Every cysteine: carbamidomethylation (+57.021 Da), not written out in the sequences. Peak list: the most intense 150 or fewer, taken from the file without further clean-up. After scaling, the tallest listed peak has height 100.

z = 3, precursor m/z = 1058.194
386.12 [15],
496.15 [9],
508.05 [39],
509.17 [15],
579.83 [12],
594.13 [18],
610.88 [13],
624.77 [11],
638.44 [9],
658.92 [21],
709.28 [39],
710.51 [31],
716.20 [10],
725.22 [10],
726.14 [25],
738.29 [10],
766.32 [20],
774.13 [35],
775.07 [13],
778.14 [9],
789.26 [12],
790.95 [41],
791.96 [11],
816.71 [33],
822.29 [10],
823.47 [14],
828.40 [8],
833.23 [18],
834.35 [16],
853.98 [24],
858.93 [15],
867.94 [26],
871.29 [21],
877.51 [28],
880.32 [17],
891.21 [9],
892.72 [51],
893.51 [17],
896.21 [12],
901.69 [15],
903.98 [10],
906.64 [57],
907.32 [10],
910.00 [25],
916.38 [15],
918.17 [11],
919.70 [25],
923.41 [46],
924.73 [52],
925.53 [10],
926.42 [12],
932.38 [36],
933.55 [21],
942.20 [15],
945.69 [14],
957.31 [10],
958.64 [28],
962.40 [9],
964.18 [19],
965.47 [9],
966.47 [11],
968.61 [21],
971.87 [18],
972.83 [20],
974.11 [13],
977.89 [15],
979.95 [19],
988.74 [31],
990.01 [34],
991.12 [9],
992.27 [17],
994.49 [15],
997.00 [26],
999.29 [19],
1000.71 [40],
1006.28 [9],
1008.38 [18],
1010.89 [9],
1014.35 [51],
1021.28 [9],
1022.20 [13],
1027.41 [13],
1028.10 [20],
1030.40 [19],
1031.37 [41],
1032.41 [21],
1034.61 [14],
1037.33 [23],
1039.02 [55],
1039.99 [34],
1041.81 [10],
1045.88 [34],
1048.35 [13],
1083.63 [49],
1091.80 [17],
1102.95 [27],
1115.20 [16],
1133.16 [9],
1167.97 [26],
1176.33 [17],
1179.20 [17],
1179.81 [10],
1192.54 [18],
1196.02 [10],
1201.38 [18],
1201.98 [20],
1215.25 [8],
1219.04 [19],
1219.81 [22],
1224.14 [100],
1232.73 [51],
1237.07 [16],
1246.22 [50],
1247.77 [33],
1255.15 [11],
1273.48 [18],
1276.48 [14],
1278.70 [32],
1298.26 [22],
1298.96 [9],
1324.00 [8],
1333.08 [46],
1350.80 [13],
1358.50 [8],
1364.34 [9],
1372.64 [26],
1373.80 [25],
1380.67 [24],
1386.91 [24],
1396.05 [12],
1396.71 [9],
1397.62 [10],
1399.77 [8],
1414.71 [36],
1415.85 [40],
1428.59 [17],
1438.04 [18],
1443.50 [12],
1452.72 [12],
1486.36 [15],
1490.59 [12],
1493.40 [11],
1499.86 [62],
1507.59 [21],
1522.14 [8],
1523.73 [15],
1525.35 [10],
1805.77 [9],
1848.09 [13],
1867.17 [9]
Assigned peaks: y4 = 508.05, y6 +SN = 709.28, y7 +L = 822.29, y8 +T = 923.41, y9 +C = 1083.63, y14++ = 833.23, y22++ = 1219.04, y28++ = 1522.14, b9 = 906.64, b17++ = 867.94, b18++ +E = 932.38, b20++ +IL = 1045.88, b22++ +CT = 1176.33, b23++ +L = 1232.73, b25++ +SN = 1333.08, b26++ +Y = 1414.71, b28++ +GI = 1499.86, b19++ or y17-H2O++ = 988.74, y4 M+1 = 509.17
Proposed peptide: ELHDAVAGIGTDEEAIIEILCTLSNYGIR
Match probability: 0.99
PTMs: only the fixed ones; Molecular formula: C137H222N36O48S; Calculated monoisotopic mass: 3171.5758 Da; Share of listed intensity explained: 21%; Precursor neutral mass: 3171.560 Da; Stretches of unproven order: L2-A7, G8-I9, G10-A15, S24-N25, G27-I28

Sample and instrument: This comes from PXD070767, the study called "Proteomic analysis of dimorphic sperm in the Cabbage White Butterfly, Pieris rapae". Source species: Pieris rapae rapae. Experimental condition: health: wild-caught adult male. Proteolysis: trypsin. Setup: Orbitrap Fusion Lumos, CID. The fragment scans are low resolution (about ±0.5 m/z).